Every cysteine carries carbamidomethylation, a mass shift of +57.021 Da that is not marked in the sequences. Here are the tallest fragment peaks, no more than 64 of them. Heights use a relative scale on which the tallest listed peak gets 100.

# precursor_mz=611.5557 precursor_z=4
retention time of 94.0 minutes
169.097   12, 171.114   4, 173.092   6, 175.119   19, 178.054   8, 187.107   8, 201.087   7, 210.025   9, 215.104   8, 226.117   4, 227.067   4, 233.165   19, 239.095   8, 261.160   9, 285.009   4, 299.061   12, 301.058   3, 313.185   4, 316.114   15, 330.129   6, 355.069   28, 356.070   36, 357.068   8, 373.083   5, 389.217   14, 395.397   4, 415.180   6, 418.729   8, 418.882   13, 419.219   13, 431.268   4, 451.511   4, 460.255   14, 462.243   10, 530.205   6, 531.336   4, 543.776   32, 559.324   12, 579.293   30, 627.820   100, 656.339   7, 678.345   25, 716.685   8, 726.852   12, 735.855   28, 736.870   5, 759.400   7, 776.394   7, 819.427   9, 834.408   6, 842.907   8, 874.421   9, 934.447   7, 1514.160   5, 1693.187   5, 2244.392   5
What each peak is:
175.119 → y1 +R
418.729 → y7(2+)
462.243 → y8(2+) +S
543.776 → y9(2+) +Y
579.293 → y10(2+) +A
627.820 → y11(2+) +P
418.882 → y11(3+)
678.345 → y12(2+) +T
735.855 → y13(2+) +D
842.907 → y15(2+) +DV
261.160 → b2 +FL
389.217 → b3 +Q
460.255 → b4 +A
559.324 → b5 +V
759.400 → b7 +AE
874.421 → b8 +D
819.427 → y7-NH3
726.852 → y13-H2O(2+)
776.394 → y14-H2O(2+)
233.165 → a2
169.097 → int. PA
171.114 → int. AV
173.092 → int. AE-CO
187.107 → int. DV-CO
201.087 → int. AE
215.104 → int. DV
313.185 → int. LQA
316.114 → int. AED
330.129 → int. DVD
415.180 → int. VAED
419.219 → y11(3+) 13C
Best candidate: FLQAVAEDVDTPAYSPAERAHR (prob. 99%)
PTMs: none
Chemical formula: C107H163N31O35
Explained intensity: 70%
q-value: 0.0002
Measured neutral mass: 2442.194 Da

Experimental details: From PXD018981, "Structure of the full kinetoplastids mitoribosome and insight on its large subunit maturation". Species listed for the study: Leishmania tarentolae and Trypanosoma cruzi cruzi. The digestion used trypsin. MS used: Q Exactive.